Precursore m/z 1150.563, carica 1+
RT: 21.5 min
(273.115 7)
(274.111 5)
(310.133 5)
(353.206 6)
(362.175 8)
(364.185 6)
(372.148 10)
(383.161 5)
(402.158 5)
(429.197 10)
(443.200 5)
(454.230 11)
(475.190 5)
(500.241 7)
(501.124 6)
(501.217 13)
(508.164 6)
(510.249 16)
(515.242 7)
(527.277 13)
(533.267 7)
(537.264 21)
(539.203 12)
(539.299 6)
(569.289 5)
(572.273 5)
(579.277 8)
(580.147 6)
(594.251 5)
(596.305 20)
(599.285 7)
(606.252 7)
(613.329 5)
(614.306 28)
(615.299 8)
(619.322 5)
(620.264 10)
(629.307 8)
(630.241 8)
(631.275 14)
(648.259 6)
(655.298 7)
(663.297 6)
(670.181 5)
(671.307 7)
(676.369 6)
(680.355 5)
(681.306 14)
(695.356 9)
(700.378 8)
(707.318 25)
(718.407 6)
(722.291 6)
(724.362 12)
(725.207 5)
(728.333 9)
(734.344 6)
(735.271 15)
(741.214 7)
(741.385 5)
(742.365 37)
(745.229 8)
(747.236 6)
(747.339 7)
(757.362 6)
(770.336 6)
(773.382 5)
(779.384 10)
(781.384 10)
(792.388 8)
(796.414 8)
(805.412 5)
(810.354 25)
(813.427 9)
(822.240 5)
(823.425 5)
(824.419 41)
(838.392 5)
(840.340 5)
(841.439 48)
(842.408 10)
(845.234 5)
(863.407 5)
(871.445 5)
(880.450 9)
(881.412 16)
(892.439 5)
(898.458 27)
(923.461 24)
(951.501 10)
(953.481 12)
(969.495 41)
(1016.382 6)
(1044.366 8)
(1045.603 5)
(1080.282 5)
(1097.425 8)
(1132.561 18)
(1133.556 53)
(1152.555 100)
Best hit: QVLEGSQVGAY (prob. 0.98)
Modifications: none; Chemical formula: C50H79N13O18; Monoisotopic mass: 1149.5666 Da; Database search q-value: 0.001; Protein: Integrin alpha-3 (ITGA3, P26006); Organism: Homo sapiens; Order not fixed by the main ion series: Q1-V2
Assignments: 1133.556 p-NH3+ | 841.439 b8+ | 824.419 b8-NH3+ | 969.495 b10+ | 742.365 b7+ | 614.306 b6+ | 898.458 b9+ | 810.354 y8+ | 923.461 y9+ | 537.264 y5+ | 596.305 b6-H2O+ | 1132.561 p-H2O+ | 881.412 b9-NH3+ | 510.249 b5-NH3+ | 681.306 y7+ | 527.277 b5+ | 724.362 b7-H2O+ | 951.501 b10-H2O+ | 813.427 a8+ | 880.450 b9-H2O+ | 615.299 b6+ 13C | 273.115 internal GSQ | 663.297 y7-H2O+ | 310.133 y3+ | 823.425 b8-H2O+ | 402.158 internal EGSQ

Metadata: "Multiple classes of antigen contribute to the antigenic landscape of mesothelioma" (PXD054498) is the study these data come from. The sample analysed here came from Homo sapiens. The sample: material: pleural effusion cells; clinical group: epithelioid malignant pleural mesothelioma; extract: HLA class I peptides (W6/32 immunoprecipitation). Protease digestion: not performed. Measurements were performed with Bruker Daltonics timsTOF series as the instrument.